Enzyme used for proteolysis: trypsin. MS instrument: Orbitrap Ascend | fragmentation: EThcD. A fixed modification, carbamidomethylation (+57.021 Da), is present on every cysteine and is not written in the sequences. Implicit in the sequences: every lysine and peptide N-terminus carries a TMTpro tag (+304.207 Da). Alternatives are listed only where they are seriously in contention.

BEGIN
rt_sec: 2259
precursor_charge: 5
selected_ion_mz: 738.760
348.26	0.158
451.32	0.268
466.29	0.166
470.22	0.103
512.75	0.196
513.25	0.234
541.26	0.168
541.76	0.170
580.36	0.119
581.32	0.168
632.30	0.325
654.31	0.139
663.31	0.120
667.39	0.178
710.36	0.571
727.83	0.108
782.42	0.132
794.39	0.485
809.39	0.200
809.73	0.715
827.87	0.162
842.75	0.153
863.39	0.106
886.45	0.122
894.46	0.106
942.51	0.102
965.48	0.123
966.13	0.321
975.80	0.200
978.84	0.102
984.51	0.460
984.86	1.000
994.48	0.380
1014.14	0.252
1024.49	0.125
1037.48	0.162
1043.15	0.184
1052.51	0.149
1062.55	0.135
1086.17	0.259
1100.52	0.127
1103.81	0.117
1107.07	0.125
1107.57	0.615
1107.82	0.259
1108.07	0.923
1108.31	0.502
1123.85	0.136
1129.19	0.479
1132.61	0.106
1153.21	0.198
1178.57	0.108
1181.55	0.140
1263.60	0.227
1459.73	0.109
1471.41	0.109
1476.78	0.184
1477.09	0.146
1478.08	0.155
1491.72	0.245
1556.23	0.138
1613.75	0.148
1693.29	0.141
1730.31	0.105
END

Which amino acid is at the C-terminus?
Lysine (K).

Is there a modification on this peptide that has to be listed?
No, none.

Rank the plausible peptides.
SGDETPGSEVPGDKAAEEQGDDQDSEK - near certain

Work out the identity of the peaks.
y17 3+ at 809.73, c4 at 710.36, b5 at 794.39, z23 3+ at 994.48, y22 3+ at 966.13, y1 at 451.32, b10 at 1263.60, y3 at 667.39, c3 at 581.32, c2 at 466.29, y12 2+ at 827.87, y18 3+ at 842.75, c8 at 1052.51, c16 2+ at 1062.55, y4 at 782.42, c7 at 965.48, y9 2+ at 663.31, y2 at 580.36, y10 2+ at 727.83, z5 at 894.46, y13 2+ at 863.39, internal PGSEV at 470.22

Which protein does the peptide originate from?
Heterogeneous nuclear ribonucleoprotein U-like protein 2 (HNRNPUL2, Q1KMD3), residues 161 to 187.

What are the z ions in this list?
z5 and z23.

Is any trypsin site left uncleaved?
1 skipped, after K14.

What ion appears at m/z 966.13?
The m/z 966.13 peak is y22 3+, meaning the last 22 residues (PGSEVPGDKAAEEQGDDQDSEK), charge 3+.